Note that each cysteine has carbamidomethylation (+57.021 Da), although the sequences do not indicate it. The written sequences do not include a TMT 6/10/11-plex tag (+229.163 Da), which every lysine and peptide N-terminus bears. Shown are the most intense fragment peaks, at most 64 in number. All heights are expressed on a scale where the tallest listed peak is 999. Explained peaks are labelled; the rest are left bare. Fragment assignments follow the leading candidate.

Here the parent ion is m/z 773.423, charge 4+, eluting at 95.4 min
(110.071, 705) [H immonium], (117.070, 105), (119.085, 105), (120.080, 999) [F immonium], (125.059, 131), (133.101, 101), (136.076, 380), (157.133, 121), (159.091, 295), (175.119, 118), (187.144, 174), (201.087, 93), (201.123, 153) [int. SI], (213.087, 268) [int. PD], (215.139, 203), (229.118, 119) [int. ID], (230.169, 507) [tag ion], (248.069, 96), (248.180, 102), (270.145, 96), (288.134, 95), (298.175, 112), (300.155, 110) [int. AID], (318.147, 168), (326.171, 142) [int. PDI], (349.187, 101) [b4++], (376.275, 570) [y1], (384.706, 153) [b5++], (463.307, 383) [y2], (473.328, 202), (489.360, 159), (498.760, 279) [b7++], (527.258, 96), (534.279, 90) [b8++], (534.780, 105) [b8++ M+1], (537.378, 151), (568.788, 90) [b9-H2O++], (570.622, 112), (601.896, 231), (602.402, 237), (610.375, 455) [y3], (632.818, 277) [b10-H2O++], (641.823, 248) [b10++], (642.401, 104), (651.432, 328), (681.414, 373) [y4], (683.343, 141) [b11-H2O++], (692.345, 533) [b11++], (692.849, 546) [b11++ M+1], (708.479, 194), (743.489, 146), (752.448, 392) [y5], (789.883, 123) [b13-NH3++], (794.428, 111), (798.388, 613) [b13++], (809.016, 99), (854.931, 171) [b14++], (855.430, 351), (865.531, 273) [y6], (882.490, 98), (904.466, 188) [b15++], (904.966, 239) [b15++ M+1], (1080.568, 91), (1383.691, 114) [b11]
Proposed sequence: GIHCAIDASQTPDIVFASILAAFSK
ID confidence: very high
Could also be: none in contention
Mods: only the fixed ones; Elemental formula: C134[13C]8H226N32[15N]2O40S; Calculated monoisotopic mass: 3089.6625 Da; Share of listed intensity explained: 65%; Bond coverage: 15 of 24; Protein match: Adenylate kinase 2, mitochondrial (Ak2, Q9WTP6); Protein positions: 205-229; Species: Mus musculus; Measured neutral mass: 3089.663 Da; Order not shown by the fragments: G1-C4, I6-D7, S9-Q10, P12-D13, F16-I19

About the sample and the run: The material is from Mus musculus. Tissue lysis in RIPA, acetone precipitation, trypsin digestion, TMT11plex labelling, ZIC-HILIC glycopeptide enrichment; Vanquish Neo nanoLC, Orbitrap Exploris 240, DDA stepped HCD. Sample details: strain: C57BL/6N; sex: male and female mixed in TMT set. Proteolytic enzyme: trypsin. Peptides were fragmented with HCD and the spectra were recorded on Orbitrap Exploris 240.